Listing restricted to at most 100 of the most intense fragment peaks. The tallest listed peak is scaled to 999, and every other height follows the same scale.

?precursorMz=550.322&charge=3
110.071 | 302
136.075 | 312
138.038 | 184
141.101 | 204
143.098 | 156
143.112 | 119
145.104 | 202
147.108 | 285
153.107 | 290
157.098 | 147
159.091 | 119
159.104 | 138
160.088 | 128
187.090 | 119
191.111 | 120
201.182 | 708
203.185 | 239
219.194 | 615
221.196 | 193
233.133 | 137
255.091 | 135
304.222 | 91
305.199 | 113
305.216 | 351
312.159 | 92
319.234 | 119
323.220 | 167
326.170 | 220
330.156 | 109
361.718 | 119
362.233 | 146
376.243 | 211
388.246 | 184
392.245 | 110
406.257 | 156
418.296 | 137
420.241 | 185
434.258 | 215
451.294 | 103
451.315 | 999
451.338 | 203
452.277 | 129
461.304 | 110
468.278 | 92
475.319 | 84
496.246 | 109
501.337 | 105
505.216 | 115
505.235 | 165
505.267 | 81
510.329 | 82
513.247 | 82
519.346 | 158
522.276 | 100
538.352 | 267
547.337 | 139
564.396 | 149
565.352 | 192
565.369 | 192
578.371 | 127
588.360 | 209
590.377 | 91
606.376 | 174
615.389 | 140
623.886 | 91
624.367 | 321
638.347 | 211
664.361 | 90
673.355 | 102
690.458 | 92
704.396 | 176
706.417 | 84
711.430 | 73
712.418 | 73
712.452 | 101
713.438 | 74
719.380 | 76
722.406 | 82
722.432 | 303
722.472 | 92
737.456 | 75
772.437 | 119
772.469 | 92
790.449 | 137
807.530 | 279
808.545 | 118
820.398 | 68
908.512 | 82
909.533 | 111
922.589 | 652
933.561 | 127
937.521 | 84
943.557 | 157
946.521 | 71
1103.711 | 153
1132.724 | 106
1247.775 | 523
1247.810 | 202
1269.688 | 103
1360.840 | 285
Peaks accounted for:
mz,ion
451.315,y1
588.360,b3-H2O
565.369,y2
606.376,b3
519.346,b2
406.257,b1
790.449,b5
578.371,a3
772.437,b5-H2O
909.533,a6
501.337,b2-H2O
937.521,b6
712.418,y3
946.521,y5
Leading candidate: [iTRAQ8plex]-TISPSFFNK[iTRAQ8plex], probability 0.90
Formula: C63[13C]14H121N17[15N]2O20 | Calculated monoisotopic mass: 1647.9446 Da | Explained intensity: 15% | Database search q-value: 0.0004 | Measured neutral mass: 1647.944 Da | Residues whose order the peaks leave open: none

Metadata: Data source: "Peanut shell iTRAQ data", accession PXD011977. Material from Arachis hypogaea was analysed. Recorded for this sample: run type: fraction series; material: shell; extract: high-pH reversed-phase peptide fraction; itraq channels: mixed treatment conditions. Proteolytic enzyme: trypsin. Acquisition was done on TripleTOF 5600.